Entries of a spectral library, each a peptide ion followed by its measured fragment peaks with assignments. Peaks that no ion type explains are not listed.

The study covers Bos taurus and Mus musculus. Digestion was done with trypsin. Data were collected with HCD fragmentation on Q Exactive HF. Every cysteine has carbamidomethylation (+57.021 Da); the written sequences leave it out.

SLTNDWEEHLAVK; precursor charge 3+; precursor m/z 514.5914
110.072 (5%) "H immonium"; 129.102 (8%) "y1-H2O";
130.086 (10%) "y1-NH3"; 147.113 (18%) "y1";
159.092 (11%) "W immonium"; 173.128 (100%) "a2";
201.124 (16%) "b2"; 216.098 (10%) "int. TN";
230.077 (4%) "int. ND"; 246.181 (7%) "y2";
317.218 (8%) "y3"; 331.125 (10%) "int. TND";
380.193 (3%) "int. EHL"; 430.304 (6%) "y4";
451.228 (3%) "int. EHLA"; 497.753 (3%) "y8-NH3^2";
563.780 (3%) "y9^2"; 567.360 (7%) "y5";
671.326 (3%) "y11^2"; 696.409 (8%) "y6";
825.445 (14%) "y7"; 1011.532 (6%) "y8";
1126.551 (5%) "y9"
Estimated probability: 99%

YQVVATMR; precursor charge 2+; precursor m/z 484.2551
72.081 (10%) "V immonium"; 84.045 (6%) "Q-NH3 immonium";
136.076 (100%) "Y immonium"; 158.092 (6%) "y1-NH3";
175.119 (29%) "y1"; 275.103 (11%) "b2-NH3";
292.129 (31%) "b2"; 393.720 (8%) "y7-H2O^2";
478.245 (14%) "y4"; 577.313 (25%) "y5";
676.380 (38%) "y6"; 787.410 (7%) "y7-NH3"
Estimated probability: 99%

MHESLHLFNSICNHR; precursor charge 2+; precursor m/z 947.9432
269.106 (68%) "b2"; 398.148 (48%) "b3";
485.185 (40%) "b4"; 580.248 (32%) "b5-H2O";
786.367 (30%) "y6"; 1047.474 (96%) "y8";
1160.555 (100%) "y9"; 1297.609 (96%) "y10";
1410.680 (34%) "y11"; 1497.744 (34%) "y12"
Estimated probability: 99%

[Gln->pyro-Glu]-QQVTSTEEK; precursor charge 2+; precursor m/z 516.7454
72.081 (64%) "V immonium"; 84.045 (31%) "a1";
84.081 (25%) "K-NH3 immonium"; 102.055 (19%) "E immonium";
129.102 (26%) "y1-H2O"; 130.086 (12%) "y1-NH3";
147.112 (27%) "y1"; 173.129 (10%) "int. VT-CO";
201.123 (28%) "int. VT"; 212.103 (29%) "a2";
213.087 (14%) "int. TE-H2O"; 231.098 (10%) "int. TE";
240.098 (100%) "b2"; 258.144 (28%) "y2-H2O";
276.155 (30%) "y2"; 311.173 (18%) "a3";
339.166 (15%) "b3"; 387.188 (12%) "y3-H2O";
405.198 (8%) "y3"; 440.212 (13%) "b4";
506.248 (22%) "y4"; 593.277 (51%) "y5";
694.323 (68%) "y6"; 793.386 (18%) "y7"
Estimated probability: 99%

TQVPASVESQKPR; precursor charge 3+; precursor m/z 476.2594
101.071 (10%) "Q immonium"; 141.102 (28%) "int. PA-CO";
169.097 (28%) "int. PA"; 175.119 (5%) "y1";
197.129 (5%) "int. VP"; 202.119 (6%) "a2";
212.104 (6%) "b2-H2O"; 230.113 (100%) "b2";
238.119 (8%) "int. PAS-H2O"; 256.129 (15%) "int. PAS";
272.172 (17%) "y2"; 329.182 (9%) "b3";
400.267 (7%) "y3"; 465.755 (11%) "y8^2";
501.273 (13%) "y9^2"; 540.791 (8%) "y10-H2O^2";
549.798 (43%) "y10^2"; 615.357 (28%) "y5";
744.399 (38%) "y6"; 843.471 (16%) "y7";
930.500 (47%) "y8"; 1001.536 (30%) "y9"
Estimated probability: 99%